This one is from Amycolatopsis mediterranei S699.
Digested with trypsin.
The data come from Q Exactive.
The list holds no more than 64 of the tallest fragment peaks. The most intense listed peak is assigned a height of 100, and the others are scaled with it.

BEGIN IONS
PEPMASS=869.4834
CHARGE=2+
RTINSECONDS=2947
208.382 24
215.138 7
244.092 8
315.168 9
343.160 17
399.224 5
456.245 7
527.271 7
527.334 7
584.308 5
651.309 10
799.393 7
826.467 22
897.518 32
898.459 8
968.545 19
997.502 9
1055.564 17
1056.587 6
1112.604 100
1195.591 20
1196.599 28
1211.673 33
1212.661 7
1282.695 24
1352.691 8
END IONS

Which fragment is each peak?
mz,ion
527.33,y5
826.47,y8
897.52,y9
968.55,y10
1055.56,y11
1112.60,y12
1211.67,y13
1282.70,y14
244.09,b3
343.16,b4
456.25,b5
315.17,a4
399.22,internal-ADVL

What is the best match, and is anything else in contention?
GADVLAVGSAAAEVPAALR, probable, 90%